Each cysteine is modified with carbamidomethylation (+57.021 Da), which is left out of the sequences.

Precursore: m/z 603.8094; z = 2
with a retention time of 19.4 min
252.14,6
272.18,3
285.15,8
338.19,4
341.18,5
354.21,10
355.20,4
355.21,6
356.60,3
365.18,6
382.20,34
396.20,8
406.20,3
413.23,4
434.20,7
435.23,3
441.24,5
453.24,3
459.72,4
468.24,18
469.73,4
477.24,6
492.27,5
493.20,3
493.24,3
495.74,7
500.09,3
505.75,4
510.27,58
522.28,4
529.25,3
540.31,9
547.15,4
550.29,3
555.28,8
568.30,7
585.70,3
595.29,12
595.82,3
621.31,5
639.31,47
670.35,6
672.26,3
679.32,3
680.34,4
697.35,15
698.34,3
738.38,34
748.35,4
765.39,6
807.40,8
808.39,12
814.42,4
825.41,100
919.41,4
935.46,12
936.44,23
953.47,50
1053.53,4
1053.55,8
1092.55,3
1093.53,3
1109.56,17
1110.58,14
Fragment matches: 413.23 [y3]; 510.27 [y4]; 639.31 [y5]; 738.38 [y6]; 825.41 [y7]; 953.47 [y8]; 477.24 [y8^2+]; 1109.56 [y10]; 555.28 [y10^2+]; 382.20 [b4]; 568.30 [b6]; 396.20 [y3-17]; 492.27 [y4-18]; 493.24 [y4-17]; 621.31 [y5-18]; 807.40 [y7-18]; 808.39 [y7-17]; 935.46 [y8-18]; 936.44 [y8-17]; 468.24 [y8-18^2+]; 365.18 [b4-17]; 550.29 [b6-18]; 354.21 [a4]; 540.31 [a6]; 595.29 [precursor-17^2+]; 285.15 [int. GVQ]
Sequences that fit:
#1 PGVQSVEPTHR	0.99
Calculated mass: 1205.6153 Da; Explained intensity: 74%; Specificity: one end was not made by the enzyme; Residues whose order the peaks leave open: G2-V3, T9-R11

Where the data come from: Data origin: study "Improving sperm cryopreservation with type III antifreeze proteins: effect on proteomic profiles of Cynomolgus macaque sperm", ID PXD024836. The sample: organism: Macaca fascicularis; material: sperm. Digestion enzyme: trypsin. Measured on timsTOF Pro.